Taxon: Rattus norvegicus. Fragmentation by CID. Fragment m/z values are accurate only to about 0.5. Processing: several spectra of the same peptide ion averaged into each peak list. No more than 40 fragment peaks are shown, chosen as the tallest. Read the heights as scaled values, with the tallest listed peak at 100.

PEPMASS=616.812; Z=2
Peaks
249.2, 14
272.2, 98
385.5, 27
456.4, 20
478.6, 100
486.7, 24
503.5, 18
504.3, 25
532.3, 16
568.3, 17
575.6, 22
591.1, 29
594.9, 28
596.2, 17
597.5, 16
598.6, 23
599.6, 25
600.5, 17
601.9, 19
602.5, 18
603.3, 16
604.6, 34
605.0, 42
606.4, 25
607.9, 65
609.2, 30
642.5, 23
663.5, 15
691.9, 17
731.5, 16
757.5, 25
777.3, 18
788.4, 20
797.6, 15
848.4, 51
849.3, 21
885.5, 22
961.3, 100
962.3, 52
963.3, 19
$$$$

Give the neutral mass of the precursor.
From (m/z − 1.00728) × 2 we get 1231.609 Da.

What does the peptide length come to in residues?
Residue count: 10.

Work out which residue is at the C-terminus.
R (arginine).

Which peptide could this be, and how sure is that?
Q(pyro)HVQDWAIPR 0.99

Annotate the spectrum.
| m/z | ion |
|---|---|
| 961.3 | b8 |
| 272.2 | y2 |
| 607.9 | p-H2O²⁺ |
| 962.3 | b8+i |
| 848.4 | b7 |
| 591.1 | b5 |
| 385.5 | y3 |
| 757.5 | y6 |
| 642.5 | y5 |
| 885.5 | y7 |
| 849.3 | b7+i |
| 456.4 | y4 |
| 777.3 | b6 |
| 249.2 | b2 |

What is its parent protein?
L-gulonolactone oxidase (Gulo, P10867), residues 304 to 313.

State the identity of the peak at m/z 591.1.
The peak at m/z 591.1 is the ion b5, which here means the first 5 residues (QHVQD), charge 1+.

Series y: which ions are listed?
y2, y3, y4, y5, y6 and y7.